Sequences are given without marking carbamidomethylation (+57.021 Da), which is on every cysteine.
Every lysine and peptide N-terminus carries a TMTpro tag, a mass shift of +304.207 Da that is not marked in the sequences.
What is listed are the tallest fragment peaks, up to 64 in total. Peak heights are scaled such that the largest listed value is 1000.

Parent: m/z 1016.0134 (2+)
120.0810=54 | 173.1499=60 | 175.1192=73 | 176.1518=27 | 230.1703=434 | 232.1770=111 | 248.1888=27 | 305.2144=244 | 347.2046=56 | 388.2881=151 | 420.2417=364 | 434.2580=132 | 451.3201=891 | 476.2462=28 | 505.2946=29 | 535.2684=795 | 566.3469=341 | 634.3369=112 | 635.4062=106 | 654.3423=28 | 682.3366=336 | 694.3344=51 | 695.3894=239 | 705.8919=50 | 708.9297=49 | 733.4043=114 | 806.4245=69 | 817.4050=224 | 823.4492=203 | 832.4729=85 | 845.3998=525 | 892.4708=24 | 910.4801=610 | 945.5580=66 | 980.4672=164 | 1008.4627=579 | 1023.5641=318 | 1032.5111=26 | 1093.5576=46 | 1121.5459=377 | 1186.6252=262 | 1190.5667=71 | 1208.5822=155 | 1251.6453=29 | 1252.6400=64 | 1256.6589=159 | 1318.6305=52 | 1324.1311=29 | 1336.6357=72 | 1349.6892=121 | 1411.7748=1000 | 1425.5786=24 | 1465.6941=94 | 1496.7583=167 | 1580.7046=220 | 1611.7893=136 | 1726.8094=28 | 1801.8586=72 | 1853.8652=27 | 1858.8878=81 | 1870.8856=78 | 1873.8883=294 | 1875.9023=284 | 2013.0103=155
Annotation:
- 451.32: y1
- 566.35: y2
- 695.39: y3
- 823.45: y4
- 910.48: y5
- 1023.56: y6
- 1186.63: y7
- 1349.69: y8
- 1496.76: y9
- 1611.79: y10
- 420.24: b1
- 535.27: b2
- 682.34: b3
- 845.40: b4
- 1008.46: b5
- 1121.55: b6
- 1208.58: b7
- 1336.64: b8
- 1580.70: b10
- 806.42: y4-NH3
- 892.47: y5-H2O
- 1190.57: b7-H2O
- 1318.63: b8-H2O
- 654.34: a3
- 817.41: a4
- 980.47: a5
- 1093.56: a6
- 120.08: imm(F)
- 305.21: cleaved tag
Call: DDFYYLSQEDK [almost certain]
Modifications: only the fixed ones | Chemical formula: C80[13C]14H137N15[15N]4O30 | Error: -0.4 ppm | Share of listed intensity explained: 65% | Protein match: Vezatin (VEZT, Q9HBM0) | Species: Homo sapiens | Precursor neutral mass: 2030.012 Da

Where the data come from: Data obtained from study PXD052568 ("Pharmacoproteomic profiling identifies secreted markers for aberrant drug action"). The biological material was derived from Homo sapiens. The sample: strain: HepaRG. Protease for the digest: trypsin.